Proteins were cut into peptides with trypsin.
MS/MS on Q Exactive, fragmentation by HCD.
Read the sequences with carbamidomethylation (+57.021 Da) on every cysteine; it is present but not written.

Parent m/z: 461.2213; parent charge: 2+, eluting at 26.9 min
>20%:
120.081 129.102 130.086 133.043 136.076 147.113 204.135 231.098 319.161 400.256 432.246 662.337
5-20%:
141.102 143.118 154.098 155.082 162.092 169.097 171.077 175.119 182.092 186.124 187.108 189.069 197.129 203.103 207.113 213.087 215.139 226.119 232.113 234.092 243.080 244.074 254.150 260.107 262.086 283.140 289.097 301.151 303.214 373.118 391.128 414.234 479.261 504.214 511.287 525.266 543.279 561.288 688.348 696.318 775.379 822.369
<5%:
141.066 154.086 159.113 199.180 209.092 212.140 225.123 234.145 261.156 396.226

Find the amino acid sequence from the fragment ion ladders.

Precursor (2+) at m/z 461.2213: neutral mass 920.428 Da.

Reading from the C-terminal end, the y series starts at water plus a proton (19.018):
y1 147.113: +128.095 = K
y2 204.135: +57.022 = G
y3 319.161: +115.026 = D
y4 432.246: +113.085 = L/I
y5 561.288: +129.042 = E
y6 662.337: +101.049 = T
y7 822.369: +160.032 = C(+57.02)
Interval from the last y ion to the full peptide (MH+): 99.07 = V

This spectrum was matched to VCTELDGK, which has a computed mass of 920.427 Da. Telling L from I takes more than these masses.

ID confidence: 99%
Labelled peaks: 147.113 -> y1 | 204.135 -> y2 | 319.161 -> y3 | 432.246 -> y4 | 561.288 -> y5 | 662.337 -> y6 | 822.369 -> y7 | 260.107 -> b2 | 129.102 -> y1-H2O | 130.086 -> y1-NH3 | 186.124 -> y2-H2O | 187.108 -> y2-NH3 | 301.151 -> y3-H2O | 414.234 -> y4-H2O | 543.279 -> y5-H2O | 232.113 -> a2 | 373.118 -> CTE-H2O internal | 391.128 -> CTE internal | 504.214 -> CTEL internal | 133.043 -> immonium C(cam)